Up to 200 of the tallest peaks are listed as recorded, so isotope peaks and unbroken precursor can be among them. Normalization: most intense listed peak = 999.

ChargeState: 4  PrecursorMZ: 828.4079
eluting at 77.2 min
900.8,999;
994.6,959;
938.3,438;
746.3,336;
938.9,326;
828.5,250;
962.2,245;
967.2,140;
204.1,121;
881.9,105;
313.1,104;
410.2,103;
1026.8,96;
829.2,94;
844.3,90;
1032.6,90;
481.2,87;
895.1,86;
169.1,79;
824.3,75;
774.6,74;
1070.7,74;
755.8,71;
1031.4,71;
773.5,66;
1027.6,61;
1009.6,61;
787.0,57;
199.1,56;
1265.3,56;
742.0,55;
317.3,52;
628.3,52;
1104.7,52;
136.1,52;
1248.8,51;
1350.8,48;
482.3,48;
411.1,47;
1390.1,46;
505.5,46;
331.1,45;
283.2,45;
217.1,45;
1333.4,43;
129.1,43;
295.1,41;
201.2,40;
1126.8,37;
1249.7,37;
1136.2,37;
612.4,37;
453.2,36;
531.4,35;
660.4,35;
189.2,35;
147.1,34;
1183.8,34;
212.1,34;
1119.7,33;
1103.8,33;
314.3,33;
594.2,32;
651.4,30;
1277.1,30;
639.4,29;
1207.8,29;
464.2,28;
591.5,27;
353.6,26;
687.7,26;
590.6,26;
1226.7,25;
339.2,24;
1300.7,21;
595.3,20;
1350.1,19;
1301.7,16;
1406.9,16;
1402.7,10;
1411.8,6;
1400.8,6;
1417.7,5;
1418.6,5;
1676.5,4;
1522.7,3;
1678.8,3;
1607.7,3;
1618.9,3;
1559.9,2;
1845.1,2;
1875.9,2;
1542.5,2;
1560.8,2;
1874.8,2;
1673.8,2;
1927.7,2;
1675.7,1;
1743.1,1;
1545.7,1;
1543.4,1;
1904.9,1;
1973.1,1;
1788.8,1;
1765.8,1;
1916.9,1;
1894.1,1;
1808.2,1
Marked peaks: y1+ at 147.1, y2+ at 204.1, y3+ at 317.3, y5+ at 531.4, y6+ at 660.4, y7+ at 773.5, y9+ at 1009.6, y9++ at 505.5, y11+ at 1300.7, y15++ at 895.1, y16++ at 938.9, y17++ at 967.2, y18++ at 1031.4, y21++ at 1207.8, y22++ at 1265.3, y23+++ at 881.9, y24+++ at 900.8, y26+++ at 962.2, y27+++ at 994.6, y28+++ at 1032.6, b2+ at 217.1, b3+ at 331.1, b6+ at 612.4, b15+ at 1522.7, y1-H2O+ at 129.1, y10-H2O+ at 1119.7, b2-H2O+ at 199.1, b3-H2O+ at 313.1, b4-H2O+ at 410.2, b5-H2O+ at 481.2, b6-H2O+ at 594.2, a2+ at 189.2, Imm-Y at 136.1, y11+ 13C at 1301.7
Best match: ESNPALGIDCLHKGSNDMQYQHVIETLIGK
Confidence: 0.99
Modifications: none; Elemental formula: C142H228N40O47S2; Monoisotopic mass: 3309.6122 Da; Error: -2.9 ppm; Bonds covered: 19 of 29; Source protein: T-complex protein 1 subunit epsilon (Cct5, P80316); Location: 484-513; Neutral mass: 3309.602 Da

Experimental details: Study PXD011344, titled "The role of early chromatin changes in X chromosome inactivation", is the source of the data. The sample analysed here came from Mus musculus. Proteins were cut into peptides with trypsin. Instrument: Orbitrap Fusion (fragmentation by HCD). Fragment tolerance: 0.5 m/z.